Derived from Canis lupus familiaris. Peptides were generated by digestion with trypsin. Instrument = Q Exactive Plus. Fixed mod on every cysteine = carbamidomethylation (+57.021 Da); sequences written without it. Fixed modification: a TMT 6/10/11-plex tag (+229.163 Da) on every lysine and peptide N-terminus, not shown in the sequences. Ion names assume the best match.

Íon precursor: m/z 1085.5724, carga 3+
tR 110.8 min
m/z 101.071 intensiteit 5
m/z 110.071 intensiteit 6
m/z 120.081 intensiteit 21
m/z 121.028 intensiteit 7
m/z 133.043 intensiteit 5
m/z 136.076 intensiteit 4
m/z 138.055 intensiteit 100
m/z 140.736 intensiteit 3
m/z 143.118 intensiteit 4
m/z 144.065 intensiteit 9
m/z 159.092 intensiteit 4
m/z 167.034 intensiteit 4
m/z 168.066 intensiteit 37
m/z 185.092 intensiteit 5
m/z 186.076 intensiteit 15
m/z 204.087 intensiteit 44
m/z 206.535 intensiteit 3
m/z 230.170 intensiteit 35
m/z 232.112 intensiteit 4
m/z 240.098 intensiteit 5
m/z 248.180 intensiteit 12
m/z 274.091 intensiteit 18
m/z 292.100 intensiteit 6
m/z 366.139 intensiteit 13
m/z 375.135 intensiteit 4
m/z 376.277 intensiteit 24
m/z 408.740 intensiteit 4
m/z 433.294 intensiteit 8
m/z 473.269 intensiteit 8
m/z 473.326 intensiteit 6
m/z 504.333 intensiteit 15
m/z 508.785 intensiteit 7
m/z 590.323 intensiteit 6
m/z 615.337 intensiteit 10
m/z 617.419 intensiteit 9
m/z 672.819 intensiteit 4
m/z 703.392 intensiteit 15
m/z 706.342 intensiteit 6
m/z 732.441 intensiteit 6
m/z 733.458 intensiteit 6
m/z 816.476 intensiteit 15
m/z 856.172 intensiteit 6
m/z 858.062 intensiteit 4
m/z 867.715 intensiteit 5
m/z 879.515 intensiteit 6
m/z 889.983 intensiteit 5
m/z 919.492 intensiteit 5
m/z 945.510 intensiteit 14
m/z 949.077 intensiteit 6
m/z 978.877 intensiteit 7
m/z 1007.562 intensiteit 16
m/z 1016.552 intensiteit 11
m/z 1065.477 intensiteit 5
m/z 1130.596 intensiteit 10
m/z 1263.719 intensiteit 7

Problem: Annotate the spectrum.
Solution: 376.277 [y1 +K] | 504.333 [y2 +Q] | 617.419 [y3 +I] | 732.441 [y4 +D] | 879.515 [y5 +F] | 1007.562 [y7 +GA] | 703.392 [b4] | 816.476 [b5 +L] | 945.510 [b6 +E] | 1016.552 [b7 +A] | 1130.596 [b8 +N] | 101.071 [Imm-Q] | 120.081 [Imm-F] | 133.043 [Imm-C(cam)] | 159.092 [Imm-W] | 230.170 [whole tag]

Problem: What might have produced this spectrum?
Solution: SWSILEANVACVDLGFQQGAFDIQK
Conf.: 0.99

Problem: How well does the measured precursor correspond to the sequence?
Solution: Compared with the calculated m/z (1085.5689), the error amounts to +3.3 ppm.

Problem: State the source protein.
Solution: Complement factor I (CFI, A0A8I3Q318), residues 161 to 185.